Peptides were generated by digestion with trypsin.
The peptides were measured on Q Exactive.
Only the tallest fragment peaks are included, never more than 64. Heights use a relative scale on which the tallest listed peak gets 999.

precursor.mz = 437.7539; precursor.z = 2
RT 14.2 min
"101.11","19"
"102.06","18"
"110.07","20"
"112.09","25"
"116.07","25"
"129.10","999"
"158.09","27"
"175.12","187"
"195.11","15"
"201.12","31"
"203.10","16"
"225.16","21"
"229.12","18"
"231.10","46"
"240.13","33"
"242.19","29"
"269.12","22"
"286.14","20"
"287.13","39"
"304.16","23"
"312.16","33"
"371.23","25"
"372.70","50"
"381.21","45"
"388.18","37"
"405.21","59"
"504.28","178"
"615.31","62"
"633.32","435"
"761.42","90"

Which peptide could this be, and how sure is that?
IKEVTER
Confidence: confident, 99%

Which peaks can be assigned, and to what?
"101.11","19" imm K
"102.06","18" imm E
"110.07","20" none
"112.09","25" imm R-17
"116.07","25" none
"129.10","999" none
"158.09","27" y1-17
"175.12","187" y1
"195.11","15" none
"201.12","31" int(VT)
"203.10","16" int(TE-28)
"225.16","21" b2-17
"229.12","18" int(EV)
"231.10","46" int(TE)
"240.13","33" none
"242.19","29" b2
"269.12","22" none
"286.14","20" none
"287.13","39" y2-17
"304.16","23" y2
"312.16","33" none
"371.23","25" b3
"372.70","50" y6-17^2
"381.21","45" y6^2
"388.18","37" y3-17
"405.21","59" y3
"504.28","178" y4
"615.31","62" y5-18
"633.32","435" y5
"761.42","90" y6

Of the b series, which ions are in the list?
b2 and b3.

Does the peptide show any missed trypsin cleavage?
Missed cleavage count: 1; located after K2.

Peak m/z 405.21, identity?
The peak at m/z 405.21 is the ion y3, which here means the last 3 residues (TER), charge 1+.

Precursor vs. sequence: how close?
The error is +1.4 ppm relative to the theoretical m/z of 437.7533.